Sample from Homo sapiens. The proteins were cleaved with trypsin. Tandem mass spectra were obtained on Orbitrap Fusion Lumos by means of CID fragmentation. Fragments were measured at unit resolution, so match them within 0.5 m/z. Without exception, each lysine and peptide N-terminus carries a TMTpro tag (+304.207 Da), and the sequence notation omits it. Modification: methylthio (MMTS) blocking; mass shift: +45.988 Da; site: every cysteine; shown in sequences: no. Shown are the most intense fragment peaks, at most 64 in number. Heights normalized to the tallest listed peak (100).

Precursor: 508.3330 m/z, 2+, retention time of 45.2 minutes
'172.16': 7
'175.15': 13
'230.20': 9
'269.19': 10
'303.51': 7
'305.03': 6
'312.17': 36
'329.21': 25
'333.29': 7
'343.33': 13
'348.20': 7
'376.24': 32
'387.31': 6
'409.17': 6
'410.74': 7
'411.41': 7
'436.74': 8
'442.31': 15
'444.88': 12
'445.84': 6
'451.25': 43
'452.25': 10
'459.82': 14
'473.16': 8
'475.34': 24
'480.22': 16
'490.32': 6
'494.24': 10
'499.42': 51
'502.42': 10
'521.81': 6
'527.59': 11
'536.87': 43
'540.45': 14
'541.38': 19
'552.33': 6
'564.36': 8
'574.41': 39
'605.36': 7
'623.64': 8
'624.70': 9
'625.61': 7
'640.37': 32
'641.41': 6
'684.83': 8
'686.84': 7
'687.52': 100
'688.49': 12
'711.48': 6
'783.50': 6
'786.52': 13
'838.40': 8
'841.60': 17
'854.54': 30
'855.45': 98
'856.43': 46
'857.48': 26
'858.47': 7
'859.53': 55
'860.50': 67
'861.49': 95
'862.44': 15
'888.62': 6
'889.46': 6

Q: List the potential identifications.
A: AVVLPGR
Conf.: very strong, 98%
Alternative assignments: none found

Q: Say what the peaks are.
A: 687.52 [b(4)+], 499.42 [parent-H2O++], 574.41 [b(3)+], 312.17 [y(3)-NH3+], 640.37 [y(6)+], 376.24 [b(1)+], 329.21 [y(3)+], 475.34 [b(2)+], 541.38 [y(5)+], 841.60 [b(6)+], 442.31 [y(4)+], 175.15 [y(1)+], 688.49 [b(4)+ M+1], 348.20 [a(1)+], 641.41 [y(6)+ M+1]

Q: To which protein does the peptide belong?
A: Protein ELYS (AHCTF1, Q8WYP5), residues 119 to 125; the same sequence is also encoded elsewhere (other genes: 1).